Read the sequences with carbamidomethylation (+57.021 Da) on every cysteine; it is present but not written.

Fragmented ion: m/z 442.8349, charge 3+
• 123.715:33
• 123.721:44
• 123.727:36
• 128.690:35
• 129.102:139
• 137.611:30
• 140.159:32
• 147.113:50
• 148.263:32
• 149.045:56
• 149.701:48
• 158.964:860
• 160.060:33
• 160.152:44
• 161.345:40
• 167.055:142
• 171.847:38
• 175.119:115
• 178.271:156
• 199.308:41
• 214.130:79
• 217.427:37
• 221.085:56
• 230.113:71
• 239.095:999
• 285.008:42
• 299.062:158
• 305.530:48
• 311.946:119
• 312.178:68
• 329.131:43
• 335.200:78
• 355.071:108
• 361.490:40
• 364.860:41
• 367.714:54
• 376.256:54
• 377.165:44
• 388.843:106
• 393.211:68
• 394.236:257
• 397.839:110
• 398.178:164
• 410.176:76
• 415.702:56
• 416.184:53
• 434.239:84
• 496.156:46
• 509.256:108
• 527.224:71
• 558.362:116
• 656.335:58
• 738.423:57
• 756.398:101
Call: no reliable match

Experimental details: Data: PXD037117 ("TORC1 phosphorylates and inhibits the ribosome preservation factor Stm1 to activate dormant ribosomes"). Species in the dataset: Saccharomyces cerevisiae and Homo sapiens. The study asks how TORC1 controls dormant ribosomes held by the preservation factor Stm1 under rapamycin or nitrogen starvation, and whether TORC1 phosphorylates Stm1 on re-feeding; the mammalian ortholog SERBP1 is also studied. Conditions of this sample: extract: phosphopeptides (Fe(III)-IMAC enrichment). The mass spectrometer was Orbitrap Fusion Lumos.